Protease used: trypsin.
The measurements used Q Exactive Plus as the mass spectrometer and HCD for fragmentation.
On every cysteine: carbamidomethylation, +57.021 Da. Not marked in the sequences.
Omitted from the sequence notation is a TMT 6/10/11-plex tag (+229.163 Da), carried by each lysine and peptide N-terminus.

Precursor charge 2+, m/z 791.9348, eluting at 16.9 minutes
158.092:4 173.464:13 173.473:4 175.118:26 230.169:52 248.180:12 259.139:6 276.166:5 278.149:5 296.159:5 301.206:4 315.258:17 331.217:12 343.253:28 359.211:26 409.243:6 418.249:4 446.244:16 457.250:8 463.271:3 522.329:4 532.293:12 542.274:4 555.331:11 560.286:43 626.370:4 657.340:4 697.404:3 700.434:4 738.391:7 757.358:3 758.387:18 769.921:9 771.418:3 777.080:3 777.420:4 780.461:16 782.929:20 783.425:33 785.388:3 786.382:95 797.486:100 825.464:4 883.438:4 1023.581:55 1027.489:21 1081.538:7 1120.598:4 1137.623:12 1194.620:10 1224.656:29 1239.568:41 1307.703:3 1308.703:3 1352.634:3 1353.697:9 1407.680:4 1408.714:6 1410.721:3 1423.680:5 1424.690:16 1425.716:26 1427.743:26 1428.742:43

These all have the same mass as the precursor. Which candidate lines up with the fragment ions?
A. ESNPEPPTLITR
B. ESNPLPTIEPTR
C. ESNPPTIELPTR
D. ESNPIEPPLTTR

A: ESNPEPPTLITR.

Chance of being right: 99%
Fragment annotation:
175.118 y1
276.166 y2
700.434 y6
797.486 y7
1023.581 y9
1137.623 y10
1224.656 y11
359.211 b1
446.244 b2
560.286 b3
657.340 b4
786.382 b5
883.438 b6
1081.538 b8
1194.620 b9
1307.703 b10
158.092 y1-NH3
259.139 y2-NH3
780.461 y7-NH3
1120.598 y10-NH3
542.274 b3-H2O
331.217 a1
418.249 a2
532.293 a3
758.387 a5
782.929 parent-H2O++
783.425 parent-NH3++
278.149 int. PPT-H2O
296.159 int. PPT
409.243 int. PPTL
522.329 int. PPTLI
230.169 cleaved tag
1308.703 b10 isotope